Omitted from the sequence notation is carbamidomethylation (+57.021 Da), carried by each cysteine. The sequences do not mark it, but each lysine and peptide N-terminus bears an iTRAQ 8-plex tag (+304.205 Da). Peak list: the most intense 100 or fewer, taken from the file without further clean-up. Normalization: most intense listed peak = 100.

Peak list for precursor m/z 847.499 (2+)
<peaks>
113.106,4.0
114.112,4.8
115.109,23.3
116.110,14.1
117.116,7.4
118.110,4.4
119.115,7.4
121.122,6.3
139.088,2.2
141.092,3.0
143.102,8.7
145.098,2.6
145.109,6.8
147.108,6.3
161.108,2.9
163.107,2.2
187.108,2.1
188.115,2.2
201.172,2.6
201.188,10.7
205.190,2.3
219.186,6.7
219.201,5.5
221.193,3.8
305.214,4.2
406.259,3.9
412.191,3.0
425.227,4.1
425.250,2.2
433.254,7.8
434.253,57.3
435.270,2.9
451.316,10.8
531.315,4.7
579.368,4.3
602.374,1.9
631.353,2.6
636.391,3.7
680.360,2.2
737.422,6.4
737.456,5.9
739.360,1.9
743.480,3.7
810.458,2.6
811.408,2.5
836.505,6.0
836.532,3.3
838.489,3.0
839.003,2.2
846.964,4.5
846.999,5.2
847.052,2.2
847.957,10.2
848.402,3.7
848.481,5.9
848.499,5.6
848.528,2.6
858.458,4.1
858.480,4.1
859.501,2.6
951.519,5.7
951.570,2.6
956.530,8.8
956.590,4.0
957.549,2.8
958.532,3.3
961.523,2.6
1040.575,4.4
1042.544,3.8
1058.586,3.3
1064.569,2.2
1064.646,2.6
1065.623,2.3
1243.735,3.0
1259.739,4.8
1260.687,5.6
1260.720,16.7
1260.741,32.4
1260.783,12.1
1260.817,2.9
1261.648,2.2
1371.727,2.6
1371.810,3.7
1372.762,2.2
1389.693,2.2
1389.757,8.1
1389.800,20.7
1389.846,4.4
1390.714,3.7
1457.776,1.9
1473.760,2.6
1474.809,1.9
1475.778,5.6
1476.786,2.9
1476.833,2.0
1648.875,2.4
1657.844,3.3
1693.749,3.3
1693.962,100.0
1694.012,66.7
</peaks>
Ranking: {"EPVLDVTGQK": 0.99}
Mods: only the fixed ones | Intensity explained: 33% | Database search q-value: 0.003 | Precursor neutral mass: 1692.983 Da
Peak labels: y1 451.316 | y2 579.368 | y3 636.391 | y4 737.456 | y5 836.505 | y6 951.519 | y7 1064.646 | y9 1260.741 | b1 434.253 | b2 531.315 | b5 858.480 | b6 957.549 | b7 1058.586 | y9-NH3 1243.735 | b7-H2O 1040.575 | a1 406.259 | a3 602.374 | p-H2O++ 838.489 | p-NH3++ 839.003 | reporter ion 113.106 | reporter ion 114.112 | reporter ion 115.109 | reporter ion 116.110 | reporter ion 117.116 | reporter ion 118.110 | reporter ion 119.115 | reporter ion 121.122

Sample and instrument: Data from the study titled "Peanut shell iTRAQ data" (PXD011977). The biological source of the sample is Arachis hypogaea. The peptides come from proteins digested with trypsin. Acquisition was done on TripleTOF 5600.